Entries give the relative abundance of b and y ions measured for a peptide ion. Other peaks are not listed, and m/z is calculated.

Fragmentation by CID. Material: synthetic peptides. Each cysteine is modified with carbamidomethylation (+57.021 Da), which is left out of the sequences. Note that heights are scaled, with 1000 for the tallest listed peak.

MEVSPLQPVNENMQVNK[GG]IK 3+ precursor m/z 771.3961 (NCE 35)
<pre>
- 260.1969;20 [y2]
- 261.0904;210 [b2]
- 358.2267;30 [y5²⁺]
- 360.1588;150 [b3]
- 422.2560;20 [y6²⁺]
- 447.1908;130 [b4]
- 487.7762;40 [y7²⁺]
- 502.3347;50 [y3]
- 544.2435;20 [b5]
- 544.7977;30 [y8²⁺]
- 609.3190;30 [y9²⁺]
- 616.3777;190 [y4]
- 657.3276;120 [b6]
- 666.3405;120 [y10²⁺]
- 715.4461;50 [y5]
- 715.8746;60 [y11²⁺]
- 764.4011;50 [y12²⁺]
- 785.3862;170 [b7]
- 828.4303;130 [y13²⁺]
- 843.5047;110 [y6]
- 884.9724;70 [y14²⁺]
- 933.4987;860 [y15²⁺]
- 974.5452;50 [y7]
- 977.0148;720 [y16²⁺]
- 981.5074;30 [b9]
- 1026.5490;660 [y17²⁺]
- 1026.9957;1000 [b17²⁺]
- 1083.5377;30 [b18²⁺]
- 1088.5881;50 [y8]
- 1091.0703;70 [y18²⁺]
- 1095.5503;20 [b10]
- 1217.6307;10 [y9]
- 1331.6736;20 [y10]
- 1338.6359;10 [b12]
- 1527.7948;60 [y12]
</pre>

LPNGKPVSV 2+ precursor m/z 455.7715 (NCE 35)
<pre>
- 205.1183;50 [y2]
- 211.1441;40 [b2]
- 350.7030;20 [y7²⁺]
- 353.7159;10 [b7²⁺]
- 397.2320;60 [b8²⁺]
- 399.2294;1000 [y8²⁺]
- 401.2395;30 [y4]
- 510.3035;20 [b5]
- 586.3559;50 [y6]
- 700.3988;170 [y7]
- 706.4246;70 [b7]
- 793.4567;20 [b8]
- 797.4516;40 [y8]
</pre>

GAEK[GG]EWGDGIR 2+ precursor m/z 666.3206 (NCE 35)
<pre>
- 258.1085;40 [b3]
- 288.2030;40 [y2]
- 315.1481;40 [b5²⁺]
- 345.2245;500 [y3]
- 436.6985;10 [b7²⁺]
- 460.2514;180 [y4]
- 500.2463;310 [b4]
- 517.2729;970 [y5]
- 537.7700;610 [y8²⁺]
- 602.2913;330 [y9²⁺]
- 629.2889;450 [b5]
- 637.8098;380 [y10²⁺]
- 703.3522;1000 [y6]
- 815.3682;460 [b6]
- 832.3948;850 [y7]
- 872.3897;120 [b7]
- 987.4166;280 [b8]
- 1044.4381;30 [b9]
- 1074.5327;120 [y8]
- 1157.5222;220 [b10]
- 1203.5753;20 [y9]
</pre>

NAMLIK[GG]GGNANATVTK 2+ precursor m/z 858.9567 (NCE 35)
<pre>
- 248.1605;20 [y2]
- 317.1278;150 [b3]
- 347.2289;40 [y3]
- 409.7220;20 [y8²⁺]
- 430.2119;230 [b4]
- 448.2766;90 [y4]
- 450.2420;20 [b8²⁺]
- 519.3137;60 [y5]
- 542.7820;20 [b10²⁺]
- 543.2960;160 [b5]
- 587.8124;80 [y11²⁺]
- 633.3566;70 [y6]
- 635.3221;20 [b12²⁺]
- 644.3544;100 [y12²⁺]
- 685.8459;10 [b13²⁺]
- 700.8964;170 [y13²⁺]
- 704.3937;100 [y7]
- 735.3801;20 [b14²⁺]
- 766.4167;240 [y14²⁺]
- 785.4338;290 [b6]
- 785.9039;100 [b15²⁺]
- 801.9352;280 [y15²⁺]
- 818.4366;180 [y8]
- 842.4553;100 [b7]
- 875.4581;170 [y9]
- 899.4767;30 [b8]
- 932.4796;1000 [y10]
- 1013.5197;30 [b9]
- 1084.5568;40 [b10]
- 1174.6174;610 [y11]
- 1198.5997;50 [b11]
- 1269.6368;70 [b12]
- 1287.7015;210 [y12]
- 1370.6844;40 [b13]
- 1400.7856;70 [y13]
- 1469.7529;120 [b14]
- 1570.8007;40 [b15]
</pre>

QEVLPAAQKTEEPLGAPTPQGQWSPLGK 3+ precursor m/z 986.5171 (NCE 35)
<pre>
- 357.1768;30 [b3]
- 414.2711;60 [y4]
- 470.2609;50 [b4]
- 501.3031;40 [y5]
- 533.7982;10 [b10²⁺]
- 549.2905;160 [y10²⁺]
- 598.3195;30 [b11²⁺]
- 599.8144;10 [y11²⁺]
- 638.3508;50 [b6]
- 648.3408;250 [y12²⁺]
- 662.8408;10 [b12²⁺]
- 683.8593;40 [y13²⁺]
- 687.3824;60 [y6]
- 709.3879;20 [b7]
- 711.3672;20 [b13²⁺]
- 712.3701;60 [y14²⁺]
- 767.9092;30 [b14²⁺]
- 768.9121;20 [y15²⁺]
- 796.4199;30 [b15²⁺]
- 815.4410;40 [y7]
- 817.4385;270 [y16²⁺]
- 831.9385;140 [b16²⁺]
- 837.4465;40 [b8]
- 872.4625;70 [y8]
- 880.4649;40 [b17²⁺]
- 881.9598;60 [y17²⁺]
- 930.9887;50 [b18²⁺]
- 946.4811;70 [y18²⁺]
- 965.5414;100 [b9]
- 1000.5211;20 [y9]
- 1043.5444;30 [b20²⁺]
- 1061.0524;20 [y20²⁺]
- 1066.5891;30 [b10]
- 1072.0552;20 [b21²⁺]
- 1097.5739;220 [y10]
- 1125.0817;50 [y21²⁺]
- 1136.0845;30 [b22²⁺]
- 1160.6002;70 [y22²⁺]
- 1195.6317;70 [b11]
- 1198.6215;40 [y11]
- 1229.1240;60 [b23²⁺]
- 1244.6451;1000 [y24²⁺]
- 1272.6401;60 [b24²⁺]
- 1295.6743;460 [y12]
- 1301.1873;210 [y25²⁺]
- 1324.6743;60 [b12]
- 1350.7214;150 [y26²⁺]
- 1366.7114;40 [y13]
- 1377.7085;20 [b26²⁺]
- 1406.2192;30 [b27²⁺]
- 1415.2427;10 [y27²⁺]
- 1423.7328;60 [y14]
- 1534.8112;10 [b14]
- 1633.8696;30 [y16]
- 1662.8698;30 [b16]
</pre>